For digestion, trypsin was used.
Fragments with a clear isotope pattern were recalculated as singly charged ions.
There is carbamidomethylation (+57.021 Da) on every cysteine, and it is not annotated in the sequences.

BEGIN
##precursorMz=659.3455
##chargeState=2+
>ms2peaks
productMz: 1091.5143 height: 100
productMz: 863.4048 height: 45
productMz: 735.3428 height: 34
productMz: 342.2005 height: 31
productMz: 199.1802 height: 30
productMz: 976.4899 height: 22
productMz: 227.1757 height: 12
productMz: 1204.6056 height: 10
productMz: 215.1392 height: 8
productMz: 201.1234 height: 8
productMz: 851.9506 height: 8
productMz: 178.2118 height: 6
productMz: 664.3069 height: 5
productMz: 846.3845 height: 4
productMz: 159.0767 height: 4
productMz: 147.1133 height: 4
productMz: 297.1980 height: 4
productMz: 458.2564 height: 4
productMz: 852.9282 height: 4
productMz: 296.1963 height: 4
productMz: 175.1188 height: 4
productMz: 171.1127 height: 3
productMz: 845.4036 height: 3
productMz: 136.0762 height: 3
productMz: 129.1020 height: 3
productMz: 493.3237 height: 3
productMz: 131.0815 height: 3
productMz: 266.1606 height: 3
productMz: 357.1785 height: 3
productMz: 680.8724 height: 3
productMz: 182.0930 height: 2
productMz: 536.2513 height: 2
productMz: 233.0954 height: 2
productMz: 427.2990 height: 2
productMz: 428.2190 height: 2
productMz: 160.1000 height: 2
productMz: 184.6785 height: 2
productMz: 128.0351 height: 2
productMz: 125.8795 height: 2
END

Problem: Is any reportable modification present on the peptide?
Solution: Modifications to report: none.

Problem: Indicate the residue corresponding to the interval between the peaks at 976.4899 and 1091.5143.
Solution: The spacing of 115.0244 matches aspartate (D), whose residue mass is 115.0269.

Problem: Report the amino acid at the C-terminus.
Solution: R (arginine).

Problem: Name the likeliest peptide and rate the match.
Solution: {"IIDIQAQMTER": "99%"}

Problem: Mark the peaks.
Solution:
1091.5143  y_9
863.4048  y_7
735.3428  y_6
342.2005  b_3
199.1802  a_2
976.4899  y_8
227.1757  b_2
1204.6056  y_10
664.3069  y_5
846.3845  y_7-NH3
175.1188  y_1
845.4036  y_7-H2O
357.1785  internal-DIQ
536.2513  y_4
233.0954  internal-MT

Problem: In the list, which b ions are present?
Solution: b2 and b3.

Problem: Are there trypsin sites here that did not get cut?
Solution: No site was missed.

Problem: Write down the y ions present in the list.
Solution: y1, y4, y5, y6, y7, y8, y9 and y10.